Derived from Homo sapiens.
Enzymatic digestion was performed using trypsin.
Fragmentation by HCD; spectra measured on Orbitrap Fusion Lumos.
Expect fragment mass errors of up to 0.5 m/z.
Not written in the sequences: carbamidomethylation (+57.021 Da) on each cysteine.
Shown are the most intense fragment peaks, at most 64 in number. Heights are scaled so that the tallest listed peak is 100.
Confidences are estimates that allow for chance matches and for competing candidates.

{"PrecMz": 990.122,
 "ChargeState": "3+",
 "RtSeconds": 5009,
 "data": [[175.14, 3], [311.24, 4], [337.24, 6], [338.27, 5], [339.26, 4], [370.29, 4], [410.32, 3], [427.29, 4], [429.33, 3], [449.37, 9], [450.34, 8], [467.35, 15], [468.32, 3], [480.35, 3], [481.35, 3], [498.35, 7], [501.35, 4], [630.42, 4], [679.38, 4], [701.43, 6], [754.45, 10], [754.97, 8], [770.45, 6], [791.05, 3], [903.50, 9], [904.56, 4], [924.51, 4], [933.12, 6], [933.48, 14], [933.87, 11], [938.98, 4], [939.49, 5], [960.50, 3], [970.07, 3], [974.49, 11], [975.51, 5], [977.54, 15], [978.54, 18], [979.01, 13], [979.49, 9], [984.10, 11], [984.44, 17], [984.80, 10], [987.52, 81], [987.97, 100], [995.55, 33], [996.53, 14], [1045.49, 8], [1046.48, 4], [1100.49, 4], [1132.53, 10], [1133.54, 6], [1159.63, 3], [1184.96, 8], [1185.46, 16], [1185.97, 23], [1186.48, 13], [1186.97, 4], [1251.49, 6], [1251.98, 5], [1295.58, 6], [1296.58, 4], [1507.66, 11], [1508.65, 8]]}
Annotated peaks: 175.14 -> y1 +R | 501.35 -> y3 +YY | 630.42 -> y4 +E | 701.43 -> y5 +A | 903.50 -> y6 +W(+15.99) | 974.49 -> y7 +A | 1045.49 -> y8 +A | 1132.53 -> y9 +S | 1295.58 -> y10 +Y | 1507.66 -> y12 +PD | 754.45 -> y12^2+ | 938.98 -> y16^2+ | 987.52 -> y17^2+ +P | 1100.49 -> y20^2+ +PGA | 1185.97 -> y23^2+ +GGG | 427.29 -> b4 | 498.35 -> b5 +A | 770.45 -> b9 | 924.51 -> b11 +PG | 995.55 -> b12 +A | 311.24 -> b3-NH3 | 410.32 -> b4-NH3 | 480.35 -> b5-H2O | 977.54 -> b12-H2O | 978.54 -> b12-NH3 or y17-H2O^2+ | 984.44 -> p-H2O^3+ | 904.56 -> y6 13C | 975.51 -> y7 13C | 996.53 -> b12 13C | 1046.48 -> y8 13C | 1133.54 -> y9 13C | 1296.58 -> y10 13C | 1508.65 -> y12 13C
Proposed peptides:
1) QAQVATGGGPGAPPGSQPDYSAAW(+15.99)AEYYR, probable
Formula: C131H186N36O44
Calculated mass: 2967.3424 Da
Matched intensity: 53%
Bonds covered: 17 of 28
From protein: Far upstream element-binding protein 2 (KHSRP, Q92945)
Position in protein: 655-683
Neutral mass: 2967.344 Da
Order taken from the database: Q1-V4, P10-G11, P14-Q17, P18-D19